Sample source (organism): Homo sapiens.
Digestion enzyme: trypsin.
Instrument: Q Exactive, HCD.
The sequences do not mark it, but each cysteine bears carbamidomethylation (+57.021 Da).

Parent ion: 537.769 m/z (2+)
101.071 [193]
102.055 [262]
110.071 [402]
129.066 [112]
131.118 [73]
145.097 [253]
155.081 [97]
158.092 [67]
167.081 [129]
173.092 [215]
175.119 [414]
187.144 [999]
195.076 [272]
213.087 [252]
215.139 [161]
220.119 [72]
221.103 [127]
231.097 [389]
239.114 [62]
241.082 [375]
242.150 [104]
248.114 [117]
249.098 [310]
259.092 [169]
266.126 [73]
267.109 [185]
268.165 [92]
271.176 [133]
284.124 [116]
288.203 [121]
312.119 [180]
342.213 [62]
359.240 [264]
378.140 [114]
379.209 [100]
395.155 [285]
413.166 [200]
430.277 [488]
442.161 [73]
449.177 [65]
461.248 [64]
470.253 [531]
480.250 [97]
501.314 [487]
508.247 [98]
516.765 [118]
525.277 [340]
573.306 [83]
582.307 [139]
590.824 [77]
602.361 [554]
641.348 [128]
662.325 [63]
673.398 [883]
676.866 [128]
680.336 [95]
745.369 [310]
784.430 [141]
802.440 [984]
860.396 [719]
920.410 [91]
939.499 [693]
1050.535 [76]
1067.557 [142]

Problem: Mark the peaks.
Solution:
- 175.12: y1 +R
- 288.20: y2 +L
- 582.31: y4 +YM
- 745.37: y5 +Y
- 860.40: y6 +D
- 215.14: b2 +TL
- 158.09: y1-NH3
- 271.18: y2-NH3
- 187.14: a2
- 442.16: internal DYY

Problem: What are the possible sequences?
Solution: {"TLDYYMLR": "99%"}